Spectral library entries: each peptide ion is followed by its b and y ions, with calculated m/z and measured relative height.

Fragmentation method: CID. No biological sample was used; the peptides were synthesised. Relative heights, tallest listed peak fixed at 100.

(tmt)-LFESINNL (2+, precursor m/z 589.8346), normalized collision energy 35
246.1448 14 y2
343.2543 25 b1
360.1878 25 y3
473.2718 5 y4
490.3227 20 b2
560.3038 11 y5
619.3653 39 b3
689.3464 7 y6
706.3973 23 b4
819.4814 100 b5
836.4149 5 y7
933.5243 41 b6
1047.5673 7 b7

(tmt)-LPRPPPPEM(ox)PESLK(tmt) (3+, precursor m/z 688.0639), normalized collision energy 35
343.2543 29 b1
376.2757 71 y1
444.2869 14 b6(2+)
475.2649 29 y6(2+)
489.3598 43 y2
557.3345 71 b8(2+)
576.3918 57 y3
588.3126 86 y8(2+)
596.4081 29 b3
630.8522 57 b9(2+)
636.8390 14 y9(2+)
679.3786 14 b10(2+)
733.8918 14 y11(2+)
743.8999 29 b11(2+)
787.4160 57 b12(2+)
802.4872 71 y5
843.9579 29 b13(2+)
860.4687 100 y13(2+)

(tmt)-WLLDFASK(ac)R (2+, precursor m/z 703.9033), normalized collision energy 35
345.2245 1 y2
416.2495 19 b1
432.2565 2 y3
503.2936 4 y4
529.3336 16 b2
642.4177 11 b3
650.3621 100 y5
757.4446 98 b4
765.3890 13 y6
878.4730 18 y7
904.5130 7 b5
975.5501 14 b6
991.5571 26 y8
1062.5822 7 b7
1232.6876 3 b8

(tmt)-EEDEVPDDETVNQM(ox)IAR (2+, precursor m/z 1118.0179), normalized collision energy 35
488.2554 8 b2
603.2823 75 b3
732.3250 67 b4
831.3934 100 b5
1043.4730 58 b7
1077.5358 83 y9
1158.5000 50 b8
1192.5626 33 y10
1287.5426 8 b9
1404.6423 83 y12
1503.7108 17 y13
1632.7534 33 y14

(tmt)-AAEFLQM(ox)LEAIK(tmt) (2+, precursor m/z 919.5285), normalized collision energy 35
376.2757 100 y1
489.3598 25 y2
501.2870 50 b3
560.3969 75 y3
648.3555 50 b4
689.4395 25 y4
761.4395 50 b5
802.5236 25 y5
889.4981 50 b6
1278.6602 25 b9
1462.7814 50 b11

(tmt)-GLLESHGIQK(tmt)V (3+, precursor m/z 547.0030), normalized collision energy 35
302.2050 1 y3(2+)
400.2757 3 b2
433.7503 35 b6(2+)
455.7872 15 y6(2+)
462.2610 100 b7(2+)
475.3441 23 y2
499.3032 47 y7(2+)
513.3598 6 b3
518.8030 33 b8(2+)
582.8323 15 b9(2+)
603.4027 49 y3
642.4024 49 b4
716.4868 16 y4
729.4344 33 b5
773.5082 55 y5
866.4933 6 b6

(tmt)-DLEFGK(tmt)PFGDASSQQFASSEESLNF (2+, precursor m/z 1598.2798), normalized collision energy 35
587.3238 9 b3
734.3922 6 b4
791.4137 4 b5
861.9588 1 b12(2+)
912.3945 1 y8
969.5041 4 b14(2+)
983.4316 2 y9
1033.5333 9 b15(2+)
1107.0676 12 b16(2+)
1130.5000 3 y10
1142.5862 18 b17(2+)
1148.6716 56 b6
1186.1022 13 b18(2+)
1229.6182 6 b19(2+)
1245.7244 2 b7
1258.5586 3 y11
1294.1395 19 b20(2+)
1358.6608 51 b21(2+)
1369.6428 2 y23(2+)
1386.6172 2 y12
1392.7927 27 b8
1402.1768 27 b22(2+)
1426.1848 2 y24(2+)
1449.8142 30 b9
1458.7189 42 b23(2+)
1473.6492 3 y13
1515.7402 57 b24(2+)
1560.6813 3 y14
1564.8412 100 b10
1631.7184 10 y15
1635.8783 11 b11
1722.9103 12 b12
1746.7454 2 y16
1803.7667 5 y17
1809.9424 6 b13
1938.0009 13 b14
1950.8352 1 y18

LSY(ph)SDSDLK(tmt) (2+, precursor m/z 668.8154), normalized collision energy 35
201.1234 2 b2
376.2757 100 y1
444.1530 15 b3
447.2425 2 y6(2+)
489.3598 74 y2
531.1851 14 b4
568.7573 12 y7(2+)
604.3867 48 y3
612.2734 25 y8(2+)
646.2120 44 b5
691.4188 52 y4
733.2440 9 b6
806.4457 38 y5
848.2710 34 b7
893.4777 51 y6
961.3550 23 b8
1136.5074 16 y7
1223.5394 2 y8

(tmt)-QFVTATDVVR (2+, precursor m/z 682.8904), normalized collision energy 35
274.1874 2 y2
330.6874 10 y6(2+)
358.2288 27 b1
373.2558 60 y3
430.7455 5 y8(2+)
488.2827 5 y4
504.2797 1 y9(2+)
505.2972 21 b2
589.3304 4 y5
604.3656 29 b3
660.3675 27 y6
705.4133 11 b4
761.4152 26 y7
776.4504 11 b5
860.4836 23 y8
877.4981 7 b6
992.5250 100 b7
1007.5520 54 y9
1091.5934 20 b8
1190.6619 20 b9

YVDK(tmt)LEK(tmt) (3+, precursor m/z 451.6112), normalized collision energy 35
253.1628 4 y2(2+)
263.1390 12 b2
309.7048 3 y3(2+)
368.2156 29 b4(2+)
376.2757 39 y1
378.1660 7 b3
424.7576 22 b5(2+)
488.3338 16 y4(2+)
489.2789 19 b6(2+)
505.3183 52 y2
545.8472 100 y5(2+)
595.3815 9 y6(2+)
618.4024 19 y3
735.4238 5 b4

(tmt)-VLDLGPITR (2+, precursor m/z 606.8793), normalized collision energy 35
175.1190 1 y1
329.2386 9 b1
442.3227 5 b2
486.3035 2 y4
543.3250 5 y5
557.3496 97 b3
656.4090 100 y6
670.4337 5 b4
727.4551 11 b5
771.4359 6 y7
884.5200 13 y8
937.5920 7 b7
1038.6396 4 b8

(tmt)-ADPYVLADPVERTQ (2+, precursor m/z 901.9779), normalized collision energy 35
301.2073 3 b1
404.2252 3 y3
416.2343 40 b2
676.3503 3 b4
729.3890 100 y6
775.4188 8 b5
778.4196 3 b12(2+)
828.9434 4 b13(2+)
844.4159 2 y7
888.5028 3 b6
915.4531 1 y8
959.5400 4 b7
1028.5371 5 y9
1074.5669 77 b8
1127.6055 2 y10
1387.7216 42 y12
1399.7307 1 b11
1502.7485 2 y13